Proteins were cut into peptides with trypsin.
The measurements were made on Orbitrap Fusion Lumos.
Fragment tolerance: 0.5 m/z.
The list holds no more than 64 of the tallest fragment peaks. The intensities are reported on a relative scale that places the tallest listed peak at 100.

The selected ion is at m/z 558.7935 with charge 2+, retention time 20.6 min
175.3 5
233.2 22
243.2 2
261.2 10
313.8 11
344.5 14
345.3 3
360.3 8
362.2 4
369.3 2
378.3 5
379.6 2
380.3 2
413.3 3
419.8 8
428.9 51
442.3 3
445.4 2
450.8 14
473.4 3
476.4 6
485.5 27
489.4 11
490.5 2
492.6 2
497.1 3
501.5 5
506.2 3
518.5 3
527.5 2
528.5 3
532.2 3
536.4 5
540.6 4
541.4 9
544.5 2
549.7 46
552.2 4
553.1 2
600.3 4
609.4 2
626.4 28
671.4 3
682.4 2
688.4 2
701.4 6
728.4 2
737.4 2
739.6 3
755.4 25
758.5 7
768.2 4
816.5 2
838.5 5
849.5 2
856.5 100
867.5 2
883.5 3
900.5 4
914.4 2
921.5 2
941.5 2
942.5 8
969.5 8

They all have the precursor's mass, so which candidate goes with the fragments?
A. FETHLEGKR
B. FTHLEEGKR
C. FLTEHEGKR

FLTEHEGKR, labeled C.

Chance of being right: 99%
Assigned peaks: 856.5 (y7+), 428.9 (y7++), 549.7 (prec-H2O++), 626.4 (y5+), 485.5 (y8++), 755.4 (y6+), 233.2 (a2+), 489.4 (y4+), 313.8 (y5++), 261.2 (b2+), 969.5 (y8+), 360.3 (y3+), 942.5 (b8+), 175.3 (y1+), 838.5 (y7-H2O+), 362.2 (b3+), 600.3 (a5+), 490.5 (y4+ isotope), 737.4 (y6-H2O+), 609.4 (y5-NH3+), 243.2 (b2-H2O+)